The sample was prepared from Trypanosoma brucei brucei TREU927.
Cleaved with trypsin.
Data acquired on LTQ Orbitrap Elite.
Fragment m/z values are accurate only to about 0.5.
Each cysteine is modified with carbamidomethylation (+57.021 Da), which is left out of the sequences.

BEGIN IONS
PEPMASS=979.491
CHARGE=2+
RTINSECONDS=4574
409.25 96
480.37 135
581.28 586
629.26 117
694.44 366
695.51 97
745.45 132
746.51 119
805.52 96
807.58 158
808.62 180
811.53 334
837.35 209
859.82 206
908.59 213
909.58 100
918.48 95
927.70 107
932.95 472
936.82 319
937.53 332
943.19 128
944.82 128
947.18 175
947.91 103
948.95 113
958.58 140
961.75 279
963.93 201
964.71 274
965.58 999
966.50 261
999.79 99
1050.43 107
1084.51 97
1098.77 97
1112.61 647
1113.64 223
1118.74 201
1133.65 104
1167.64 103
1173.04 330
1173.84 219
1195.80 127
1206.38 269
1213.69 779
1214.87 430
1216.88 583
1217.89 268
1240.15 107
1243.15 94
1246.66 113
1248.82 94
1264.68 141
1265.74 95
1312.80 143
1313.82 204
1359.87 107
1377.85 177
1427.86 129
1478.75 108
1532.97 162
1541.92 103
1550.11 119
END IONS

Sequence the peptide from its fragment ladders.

The precursor ion at m/z 979.491 carries charge 2+, so its neutral mass is 1956.967 Da.

Here is the y series, read from the C-terminus and starting from water plus a proton (19.018):
y 409.25: +390.23 = a stretch of undetermined residues
y 480.37: +71.12 = A
y 581.28: +100.91 = T
y 694.44: +113.16 = L/I
y 807.58: +113.14 = L/I
y 908.59: +101.01 = T
y 965.58: +56.99 = G
y 1112.61: +147.03 = F
y 1213.69: +101.08 = T
y 1312.80: +99.11 = V
y 1427.86: +115.06 = D
y 1541.92: +114.06 = N
Spacing between the final y ion and MH+: 416.05 = a stretch of undetermined residues

b series read N-terminus first; origin at a proton (1.007):
b 745.45: +744.44 = a stretch of undetermined residues
b 1050.43: +304.98 = a stretch of undetermined residues
b 1264.68: +214.25 = perhaps D + V, or L/I + T (order unknown)
b 1478.75: +214.07 = perhaps D + V, or L/I + T (order unknown)

From these steps alone: [gap 416.05]NDVTFGTLLTA[gap 390.23]. Leu and Ile weigh the same, so both are written L.

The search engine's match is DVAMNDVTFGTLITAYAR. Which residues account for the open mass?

- DVAM: calculated 416.173, observed 416.05
- YAR: calculated 390.202, observed 390.23
Peptide mass: 1956.962 Da (calculated).

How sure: 0.99
Identified fragments: y9 = 965.58, y11 = 1213.69, y10 = 1112.61, y5 = 581.28, y11+i = 1214.87, y6 = 694.44, y9+i = 966.50, y10+i = 1113.64, y8 = 908.59, y7 = 807.58, y12 = 1312.80, b12 = 1264.68, y4 = 480.37, b7 = 745.45, y13 = 1427.86, b6-17 = 629.26, b12-18 = 1246.66, b14 = 1478.75, b10 = 1050.43, y14 = 1541.92, y8+i = 909.58, y6+i = 695.51, y3 = 409.25, b12+i = 1265.74